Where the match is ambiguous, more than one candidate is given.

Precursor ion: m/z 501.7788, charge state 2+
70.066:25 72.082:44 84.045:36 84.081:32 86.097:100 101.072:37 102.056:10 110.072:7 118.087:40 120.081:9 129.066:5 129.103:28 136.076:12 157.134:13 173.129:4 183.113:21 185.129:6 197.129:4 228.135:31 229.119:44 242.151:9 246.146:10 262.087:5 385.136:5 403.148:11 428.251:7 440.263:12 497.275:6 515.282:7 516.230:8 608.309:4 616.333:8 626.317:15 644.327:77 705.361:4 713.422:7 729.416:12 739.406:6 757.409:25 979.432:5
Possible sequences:
  KLDASEIQV | firm
Modifications: none; Monoisotopic mass: 1001.5393 Da; Backbone bonds with an ion: 5 of 8; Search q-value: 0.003; From protein: DNA-directed RNA polymerase III subunit RPC3 (POLR3C, Q9BUI4); Position in protein: 508-516; Species: Homo sapiens
Ions assigned: [(118.087, "y1"), (246.146, "y2"), (428.251, "b4"), (515.282, "b5"), (644.327, "b6"), (757.409, "b7"), (228.135, "y2-H2O"), (229.119, "y2-NH3"), (497.275, "b5-H2O"), (626.317, "b6-H2O"), (739.406, "b7-H2O"), (616.333, "a6"), (729.416, "a7"), (242.151, "internal IQ"), (403.148, "internal DASE"), (72.082, "V immonium"), (84.045, "E-H2O immonium"), (84.081, "K-NH3 immonium"), (86.097, "L/I immonium"), (101.072, "Q immonium"), (102.056, "E immonium")]

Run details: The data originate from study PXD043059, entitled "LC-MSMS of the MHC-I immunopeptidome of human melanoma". The material is from Homo sapiens. The sample: extract: MHC class I immunoprecipitated peptides. Protease: none. MS instrument: orbitrap.